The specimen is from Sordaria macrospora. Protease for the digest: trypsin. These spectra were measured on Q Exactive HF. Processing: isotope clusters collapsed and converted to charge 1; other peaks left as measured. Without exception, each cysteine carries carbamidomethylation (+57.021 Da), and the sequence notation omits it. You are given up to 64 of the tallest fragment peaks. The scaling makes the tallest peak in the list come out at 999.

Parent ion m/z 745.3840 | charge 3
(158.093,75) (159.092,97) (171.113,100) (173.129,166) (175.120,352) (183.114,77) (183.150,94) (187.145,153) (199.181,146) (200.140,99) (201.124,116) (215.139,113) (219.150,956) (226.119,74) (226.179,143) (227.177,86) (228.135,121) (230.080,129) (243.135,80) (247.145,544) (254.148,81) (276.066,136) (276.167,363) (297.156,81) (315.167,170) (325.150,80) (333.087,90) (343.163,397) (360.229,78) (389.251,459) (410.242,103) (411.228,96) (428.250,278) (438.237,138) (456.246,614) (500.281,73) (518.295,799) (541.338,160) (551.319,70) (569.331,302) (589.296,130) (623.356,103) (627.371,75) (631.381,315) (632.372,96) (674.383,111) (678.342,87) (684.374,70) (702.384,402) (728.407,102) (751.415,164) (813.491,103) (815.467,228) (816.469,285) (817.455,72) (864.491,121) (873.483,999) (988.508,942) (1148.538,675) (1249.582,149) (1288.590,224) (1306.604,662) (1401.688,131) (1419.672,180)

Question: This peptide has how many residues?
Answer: 21 residues in total.

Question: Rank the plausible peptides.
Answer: FVLN[Deamidated]GGLIIGTCDGANIEITR (0.95)

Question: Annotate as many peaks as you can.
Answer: 158.093 (y1-NH3), 171.113 (internal GL), 175.120 (y1), 187.145 (internal IT-CO), 199.181 (internal LI-CO), 200.140 (internal NI-CO), 215.139 (internal IT), 219.150 (a2), 227.177 (internal LI), 228.135 (internal NI), 230.080 (internal N[Deamidated]GG), 243.135 (internal IE), 247.145 (b2), 276.066 (internal CD), 276.167 (y2), 333.087 (internal CDG), 343.163 (internal LN[Deamidated]GG), 360.229 (b3), 389.251 (y3), 500.281 (y4-H2O), 518.295 (y4), 589.296 (b6), 631.381 (y5), 684.374 (b7-H2O), 702.384 (b7), 815.467 (b8), 816.469 (y7), 873.483 (y8), 988.508 (y9), 1148.538 (y10), 1249.582 (y11), 1288.590 (y12-H2O), 1306.604 (y12), 1401.688 (b14-NH3)